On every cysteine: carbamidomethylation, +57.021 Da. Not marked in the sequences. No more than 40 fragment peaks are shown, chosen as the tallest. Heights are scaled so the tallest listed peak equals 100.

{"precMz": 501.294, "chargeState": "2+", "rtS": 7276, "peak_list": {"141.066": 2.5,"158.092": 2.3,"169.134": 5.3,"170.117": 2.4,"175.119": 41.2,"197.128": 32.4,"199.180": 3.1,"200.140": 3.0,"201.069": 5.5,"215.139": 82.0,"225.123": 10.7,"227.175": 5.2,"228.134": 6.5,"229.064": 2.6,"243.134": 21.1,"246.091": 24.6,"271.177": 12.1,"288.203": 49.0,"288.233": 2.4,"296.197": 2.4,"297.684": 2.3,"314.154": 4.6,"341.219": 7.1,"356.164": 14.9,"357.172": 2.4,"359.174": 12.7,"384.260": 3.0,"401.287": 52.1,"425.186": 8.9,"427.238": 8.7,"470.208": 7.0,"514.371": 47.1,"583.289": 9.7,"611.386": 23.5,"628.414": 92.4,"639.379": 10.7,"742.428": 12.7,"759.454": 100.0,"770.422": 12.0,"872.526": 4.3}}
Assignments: y1 (175.119), y2 (288.203), y3 (401.287), y4 (514.371), y5 (628.414), y6 (759.454), b2 (243.134), y1-NH3 (158.092), y2-NH3 (271.177), y3-NH3 (384.260), y5-NH3 (611.386), y6-NH3 (742.428), b2-H2O (225.123), b3-H2O (356.164), b4-H2O (470.208), b5-H2O (583.289), a2 (215.139), internal-LI-CO (199.180), internal-NL-CO (200.140), internal-LI (227.175), internal-NL (228.134), internal-MN (246.091), internal-NLI (341.219), internal-LMN (359.174)
Peptide call: ELMNLILR
ID confidence: high, 99%
Modified residues: none | Molecular formula: C44H80N12O12S | Monoisotopic mass: 1000.5739 Da | Explained intensity: 85% | Bonds covered: 6 of 7 | Organism: Bdellovibrio bacteriovorus | Observed mass: 1000.573 Da | Order not fixed by the main ion series: E1-L2

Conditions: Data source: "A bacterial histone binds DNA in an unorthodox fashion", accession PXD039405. The sample: organism: Bdellovibrio bacteriovorus; material: cells; extract: whole cell extract; method: Q Exactive, HCD, 120 min gradient. Digestion of the proteins employed trypsin. The technique used to fragment the peptides was HCD.